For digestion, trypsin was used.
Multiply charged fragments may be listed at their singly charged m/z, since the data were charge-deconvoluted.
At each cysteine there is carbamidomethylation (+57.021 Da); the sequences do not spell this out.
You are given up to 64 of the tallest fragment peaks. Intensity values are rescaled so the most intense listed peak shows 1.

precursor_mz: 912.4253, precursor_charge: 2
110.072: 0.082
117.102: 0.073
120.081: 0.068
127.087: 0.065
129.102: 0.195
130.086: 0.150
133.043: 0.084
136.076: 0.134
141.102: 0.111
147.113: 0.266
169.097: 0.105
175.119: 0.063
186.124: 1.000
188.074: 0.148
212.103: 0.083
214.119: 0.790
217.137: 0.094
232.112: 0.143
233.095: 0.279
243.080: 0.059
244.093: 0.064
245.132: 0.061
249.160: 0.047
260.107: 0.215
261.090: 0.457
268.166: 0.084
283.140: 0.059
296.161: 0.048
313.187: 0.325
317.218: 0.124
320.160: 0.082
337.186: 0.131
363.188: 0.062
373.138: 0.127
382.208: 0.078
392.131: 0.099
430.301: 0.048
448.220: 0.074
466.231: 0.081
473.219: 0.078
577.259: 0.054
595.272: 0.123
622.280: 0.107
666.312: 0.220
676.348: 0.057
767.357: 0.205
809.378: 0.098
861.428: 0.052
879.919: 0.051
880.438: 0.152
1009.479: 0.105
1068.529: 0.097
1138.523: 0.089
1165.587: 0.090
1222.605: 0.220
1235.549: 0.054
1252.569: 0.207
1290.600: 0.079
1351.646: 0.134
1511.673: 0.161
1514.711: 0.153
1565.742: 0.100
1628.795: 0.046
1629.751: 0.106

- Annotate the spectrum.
  147.113: y1, 337.186: y2, 466.231: y3, 595.272: y4, 666.312: y5, 767.357: y6, 880.438: y7, 1009.479: y8, 1138.523: y9, 1252.569: y10, 1351.646: y11, 1511.673: y12, 214.119: b2, 313.187: b3, 473.219: b4, 129.102: y1-H2O, 130.086: y1-NH3, 320.160: y2-NH3, 448.220: y3-H2O, 577.259: y4-H2O, 1235.549: y10-NH3, 296.161: b3-NH3, 186.124: a2, 232.112: internal VC-CO, 244.093: internal NE, 260.107: internal VC, 373.138: internal NEE, 133.043: C(cam) immonium

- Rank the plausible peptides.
  * NVVCVNEELTAEEW[+3.9949]K (90%)

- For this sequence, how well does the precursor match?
  m/z calculated: 912.4276. Resulting error: -2.6 ppm.